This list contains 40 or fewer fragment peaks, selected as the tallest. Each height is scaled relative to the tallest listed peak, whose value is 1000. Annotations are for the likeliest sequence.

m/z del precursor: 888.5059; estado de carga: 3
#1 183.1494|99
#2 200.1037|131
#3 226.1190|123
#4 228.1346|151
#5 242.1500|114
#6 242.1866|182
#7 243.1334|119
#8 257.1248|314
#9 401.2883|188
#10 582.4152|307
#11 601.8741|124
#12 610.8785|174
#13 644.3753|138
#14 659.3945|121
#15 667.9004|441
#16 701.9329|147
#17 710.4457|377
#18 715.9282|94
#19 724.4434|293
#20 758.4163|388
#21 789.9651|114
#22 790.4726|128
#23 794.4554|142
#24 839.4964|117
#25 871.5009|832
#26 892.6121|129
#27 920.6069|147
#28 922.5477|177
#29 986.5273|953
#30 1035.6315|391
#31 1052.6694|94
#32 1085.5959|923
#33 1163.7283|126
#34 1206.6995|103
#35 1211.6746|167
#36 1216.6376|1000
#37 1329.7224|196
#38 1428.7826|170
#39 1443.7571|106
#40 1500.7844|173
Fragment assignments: {"y10": 1216.6376, "y8": 986.5273, "y9": 1085.5959, "y7": 871.5009, "b12^2+": 667.9004, "b9": 1035.6315, "y6": 758.4163, "b5": 582.4152, "b13^2+": 724.4434, "y11": 1329.7224, "y3": 401.2883, "b2": 242.1866, "b11^2+": 610.8785, "y13": 1500.7844, "y21^2+": 1211.6746, "int(NI)": 228.1346, "b8": 920.6069, "y5": 644.3753, "a8": 892.6121, "b14^2+ isotope": 790.4726, "b10": 1163.7283, "b11-H2O^2+": 601.8741, "int(PQ)": 226.1190, "b15^2+": 839.4964, "int(QI)": 242.1500, "b14^2+": 789.9651, "y12": 1443.7571, "b13-NH3^2+": 715.9282}
Rank 1: IKALRPQIDKGNIMVDLNNERLL
Conf.: 99%
Mods: none; Chemical formula: C116H203N35O34S; Calculated mass: 2662.4952 Da; Matched intensity: 80%; Cleavages seen: 14 of 22; Source protein: Putative Outer membrane protein, OmpA/MotB family (NITMOv2_0198, A0A0K2G6R5); Position in protein: 277-299; Protein's organism: Nitrospira moscoviensis; Neutral mass: 2662.496 Da; Order taken from the database: I1-K2, A3-R5, P6-I8, N19-E20, R21-L23

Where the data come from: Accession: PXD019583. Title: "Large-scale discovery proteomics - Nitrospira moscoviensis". Sample: Nitrospira moscoviensis. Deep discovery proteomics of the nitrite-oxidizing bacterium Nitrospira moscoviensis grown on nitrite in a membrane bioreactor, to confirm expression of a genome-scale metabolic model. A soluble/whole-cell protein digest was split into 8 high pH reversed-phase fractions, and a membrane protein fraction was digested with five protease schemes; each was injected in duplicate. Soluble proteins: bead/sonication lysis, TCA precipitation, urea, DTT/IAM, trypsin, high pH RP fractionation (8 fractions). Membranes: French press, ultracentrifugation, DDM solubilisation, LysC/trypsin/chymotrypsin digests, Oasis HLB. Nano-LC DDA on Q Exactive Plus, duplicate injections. Experimental condition: strain: M-1; genome: NZ_CP011801.1; material: cells; medium: NOB mineral salts medium with nitrite; setting: membrane bioreactor, steady state; extract: membrane protein fraction (DDM solubilised). The peptides result from digestion with chymotrypsin.